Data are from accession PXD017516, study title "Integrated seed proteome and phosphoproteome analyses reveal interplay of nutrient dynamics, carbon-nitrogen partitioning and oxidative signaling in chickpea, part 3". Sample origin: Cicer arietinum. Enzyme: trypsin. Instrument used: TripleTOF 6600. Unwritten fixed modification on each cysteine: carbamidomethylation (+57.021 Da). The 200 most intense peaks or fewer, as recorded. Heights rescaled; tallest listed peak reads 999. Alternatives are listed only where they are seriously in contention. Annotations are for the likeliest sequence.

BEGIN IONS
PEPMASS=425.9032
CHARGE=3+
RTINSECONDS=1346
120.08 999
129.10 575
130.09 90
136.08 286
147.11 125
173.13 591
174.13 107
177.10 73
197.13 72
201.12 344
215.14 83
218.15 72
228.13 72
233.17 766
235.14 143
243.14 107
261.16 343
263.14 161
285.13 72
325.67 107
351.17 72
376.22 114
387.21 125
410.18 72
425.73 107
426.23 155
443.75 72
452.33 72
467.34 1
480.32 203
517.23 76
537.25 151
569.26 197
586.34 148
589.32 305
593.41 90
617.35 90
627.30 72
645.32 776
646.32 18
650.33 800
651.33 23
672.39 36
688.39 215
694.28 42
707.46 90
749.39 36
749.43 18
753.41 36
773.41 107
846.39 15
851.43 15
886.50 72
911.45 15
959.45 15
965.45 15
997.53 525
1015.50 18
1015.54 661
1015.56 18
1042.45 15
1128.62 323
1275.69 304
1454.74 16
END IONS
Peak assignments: 147.11 y(1) | 218.15 y(2) | 376.22 y(4) | 645.32 y(7) | 773.41 y(8) | 387.21 y(8)++ | 886.50 y(9) | 443.75 y(9)++ | 1015.54 y(10) | 1128.62 y(11) | 261.16 b(2) | 129.10 y(1)-H2O | 130.09 y(1)-NH3 | 201.12 y(2)-NH3 | 627.30 y(7)-H2O | 997.53 y(10)-H2O | 233.17 a(2) | 1275.69 parent | 215.14 LE-CO internal | 243.14 LE internal | 120.08 imm. F | 646.32 y(7) M+1
Assignment: FLELKPGDSAAK
Match confidence: secure
Competing matches: nothing close
Calculated mass: 1274.6871 Da
Error: +0.6 ppm
Share of listed intensity explained: 58%
Species: Cicer arietinum